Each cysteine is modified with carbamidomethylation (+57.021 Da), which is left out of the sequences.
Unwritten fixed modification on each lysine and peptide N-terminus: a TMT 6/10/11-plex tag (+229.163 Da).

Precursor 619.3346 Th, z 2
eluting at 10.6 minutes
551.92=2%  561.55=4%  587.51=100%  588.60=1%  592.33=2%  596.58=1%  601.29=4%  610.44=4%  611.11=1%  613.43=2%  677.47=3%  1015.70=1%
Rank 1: AM[Oxidation]NDQGK, 0.60
Fragment ions: y3 = 561.55, parent-H2O^2 = 610.44, b4 = 677.47

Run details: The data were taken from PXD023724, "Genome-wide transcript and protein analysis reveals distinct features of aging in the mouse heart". The sample was sourced from Mus musculus. Recorded for this sample: strain: Diversity Outbred; material: heart; mixed in run: 10 mice of ages 6, 12 and 18 months, both sexes. Cleavage enzyme: trypsin. Spectra were acquired by CID fragmentation; the instrument was Orbitrap Fusion. Fragment masses are of low resolution, good to about 0.5 m/z.